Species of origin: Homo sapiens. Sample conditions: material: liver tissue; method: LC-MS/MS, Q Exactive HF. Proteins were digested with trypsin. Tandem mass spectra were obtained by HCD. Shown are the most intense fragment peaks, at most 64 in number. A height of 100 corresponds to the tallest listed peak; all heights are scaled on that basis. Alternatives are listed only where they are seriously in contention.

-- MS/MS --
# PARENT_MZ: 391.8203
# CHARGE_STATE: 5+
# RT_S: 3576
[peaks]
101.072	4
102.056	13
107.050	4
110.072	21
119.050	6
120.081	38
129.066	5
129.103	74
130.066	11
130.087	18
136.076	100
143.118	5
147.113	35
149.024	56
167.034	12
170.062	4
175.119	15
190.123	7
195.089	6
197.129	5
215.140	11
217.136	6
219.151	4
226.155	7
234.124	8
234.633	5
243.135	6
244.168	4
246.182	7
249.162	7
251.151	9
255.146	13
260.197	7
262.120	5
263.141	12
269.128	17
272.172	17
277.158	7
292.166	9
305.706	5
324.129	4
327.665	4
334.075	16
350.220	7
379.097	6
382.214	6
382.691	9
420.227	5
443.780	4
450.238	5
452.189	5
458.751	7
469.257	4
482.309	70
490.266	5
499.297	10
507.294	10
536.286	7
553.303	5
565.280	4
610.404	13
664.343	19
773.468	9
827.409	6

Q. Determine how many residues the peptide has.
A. The peptide is 16 residues long.

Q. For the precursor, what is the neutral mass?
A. Evaluating 5 × (m/z − 1.00728) gives 1954.065 Da.

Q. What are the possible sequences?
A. VLHGEQYLELYKPLPR (0.99)

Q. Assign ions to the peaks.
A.
- 175.12: y1 +R
- 272.17: y2 +P
- 482.31: y4 +PL
- 610.40: y5 +K
- 305.71: y5++
- 773.47: y6 +Y
- 443.78: y7++ +L
- 350.22: b3 +VLH
- 536.29: b5 +GE
- 664.34: b6 +Q
- 827.41: b7 +Y
- 255.15: y2-NH3
- 499.30: y8-H2O++
- 324.13: int. HGE
- 452.19: int. HGEQ
- 101.07: immonium Q
- 102.06: immonium E
- 110.07: immonium H
- 136.08: immonium Y

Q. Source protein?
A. Peroxisomal multifunctional enzyme type 2 (HSD17B4, P51659), residues 404 to 419.

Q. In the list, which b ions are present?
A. b3, b5, b6 and b7.

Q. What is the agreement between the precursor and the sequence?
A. Using the theoretical m/z of 391.8208, one obtains an error of -1.3 ppm.